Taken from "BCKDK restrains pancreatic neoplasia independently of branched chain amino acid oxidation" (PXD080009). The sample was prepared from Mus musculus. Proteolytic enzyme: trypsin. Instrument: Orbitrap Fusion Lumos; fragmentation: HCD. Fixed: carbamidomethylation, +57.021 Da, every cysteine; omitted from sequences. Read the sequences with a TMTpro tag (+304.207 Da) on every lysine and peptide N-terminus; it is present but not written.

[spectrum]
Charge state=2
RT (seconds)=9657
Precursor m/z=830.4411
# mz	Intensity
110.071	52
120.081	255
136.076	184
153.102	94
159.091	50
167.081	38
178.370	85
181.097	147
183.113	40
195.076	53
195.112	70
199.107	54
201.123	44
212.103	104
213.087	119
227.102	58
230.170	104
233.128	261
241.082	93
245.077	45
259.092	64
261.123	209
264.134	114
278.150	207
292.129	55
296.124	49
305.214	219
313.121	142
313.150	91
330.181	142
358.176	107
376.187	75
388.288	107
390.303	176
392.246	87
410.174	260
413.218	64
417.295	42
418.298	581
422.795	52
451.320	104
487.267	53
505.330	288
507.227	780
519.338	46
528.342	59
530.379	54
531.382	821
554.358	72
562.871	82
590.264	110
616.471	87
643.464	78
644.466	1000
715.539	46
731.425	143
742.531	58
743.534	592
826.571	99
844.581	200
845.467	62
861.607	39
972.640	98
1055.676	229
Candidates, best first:
1) ILIVTQT[Phospho]PPYM (99%)
Formula: C68[13C]7H124N13[15N]2O22PS
Calculated monoisotopic mass: 1658.8679 Da
Mass error: -0.2 ppm
Share of listed intensity explained: 64%
Bonds covered: 9 of 10
Protein: La-related protein 1 (Larp1, Q6ZQ58)
Protein positions: 620-630
Observed mass: 1658.868 Da
Residues whose order the peaks leave open: Y10-M11
Labelled peaks:
- y2+ +YM, 313.121
- y3+ +P, 410.174
- y4+ +P, 507.227
- b1+ +I, 418.298
- b2+ +L, 531.382
- b3+ +I, 644.466
- b4+ +V, 743.534
- b5+ +T, 844.581
- b6+ +Q, 972.640
- y5-H3PO4+, 590.264
- b5-H2O+, 826.571
- b7-H3PO4+, 1055.676
- a1+, 390.303
- a3+, 616.471
- a4+, 715.539
- int(VT-H2O), 183.113
- int(PP), 195.112
- int(VT), 201.123
- int(PY-CO), 233.128
- int(PY), 261.123
- int(PPY), 358.176
- imm(Y), 136.076
- cleaved tag, 305.214